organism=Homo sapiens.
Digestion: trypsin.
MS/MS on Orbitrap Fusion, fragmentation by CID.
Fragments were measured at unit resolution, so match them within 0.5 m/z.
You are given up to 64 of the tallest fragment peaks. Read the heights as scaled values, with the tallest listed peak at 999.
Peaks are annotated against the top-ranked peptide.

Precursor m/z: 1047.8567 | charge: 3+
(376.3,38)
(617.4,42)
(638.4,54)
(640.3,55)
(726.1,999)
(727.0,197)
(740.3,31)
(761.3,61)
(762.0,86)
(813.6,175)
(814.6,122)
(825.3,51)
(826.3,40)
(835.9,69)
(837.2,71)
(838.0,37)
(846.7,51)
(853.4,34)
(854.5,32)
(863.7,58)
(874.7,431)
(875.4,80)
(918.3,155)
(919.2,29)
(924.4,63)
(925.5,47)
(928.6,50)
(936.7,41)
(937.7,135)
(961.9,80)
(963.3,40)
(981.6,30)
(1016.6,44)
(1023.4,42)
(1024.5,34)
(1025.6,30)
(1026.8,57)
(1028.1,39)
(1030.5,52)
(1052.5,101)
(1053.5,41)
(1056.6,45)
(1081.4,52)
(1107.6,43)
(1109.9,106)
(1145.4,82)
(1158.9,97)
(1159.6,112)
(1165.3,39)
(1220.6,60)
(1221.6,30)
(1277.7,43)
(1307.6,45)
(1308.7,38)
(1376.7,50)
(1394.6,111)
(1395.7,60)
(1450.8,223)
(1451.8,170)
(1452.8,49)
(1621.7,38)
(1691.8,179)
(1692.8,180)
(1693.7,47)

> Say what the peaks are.
- y(1), 376.3
- y(3), 617.4
- y(11)^2, 726.1
- b(7), 740.3
- y(5), 813.6
- b(8), 853.4
- y(14)^2, 874.7
- y(15)^2, 918.3
- b(9), 924.4
- b(9) M+1, 925.5
- y(6), 928.6
- b(11), 1052.5
- b(11) M+1, 1053.5
- y(7), 1056.6
- b(23)^2, 1107.6
- y(20)^2, 1109.9
- y(21)^2, 1145.4
- b(24)^2, 1165.3
- b(13), 1220.6
- b(13) M+1, 1221.6
- b(14), 1307.6
- b(14) M+1, 1308.7
- b(15)-H2O, 1376.7
- b(15), 1394.6
- b(15) M+1, 1395.7
- y(11), 1450.8
- y(11) M+1, 1451.8
- b(18), 1691.8
- b(18) M+1, 1692.8

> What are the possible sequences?
SHVEDGDIAGAPASSPEAPPAEQDPVQLK[+229.1629]
ID confidence: almost certain
Competing matches: nothing close

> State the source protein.
Ribosome-binding protein 1 (RRBP1, Q9P2E9), residues 1263 to 1291.